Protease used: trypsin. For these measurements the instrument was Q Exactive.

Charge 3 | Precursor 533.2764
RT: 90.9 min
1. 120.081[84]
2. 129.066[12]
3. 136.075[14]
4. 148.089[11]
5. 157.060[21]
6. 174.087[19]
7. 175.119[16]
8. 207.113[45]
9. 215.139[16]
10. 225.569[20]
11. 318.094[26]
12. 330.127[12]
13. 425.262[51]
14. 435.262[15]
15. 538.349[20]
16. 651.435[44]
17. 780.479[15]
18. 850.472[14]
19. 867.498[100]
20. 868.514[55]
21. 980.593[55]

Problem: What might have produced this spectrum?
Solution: NSSDDVLSELIHLR (99%)

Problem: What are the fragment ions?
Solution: 174.087: a2; 175.119: y1; 318.094: int(SDD); 425.262: y3; 538.349: y4; 651.435: y5; 780.479: y6; 850.472: y7-NH3; 867.498: y7; 980.593: y8

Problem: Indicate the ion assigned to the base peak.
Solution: The signal at m/z 867.498 corresponds to y7, namely the last 7 residues (SELIHLR), charge 1+.

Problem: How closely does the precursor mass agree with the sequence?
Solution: Computed m/z 533.2775, giving -2.1 ppm error.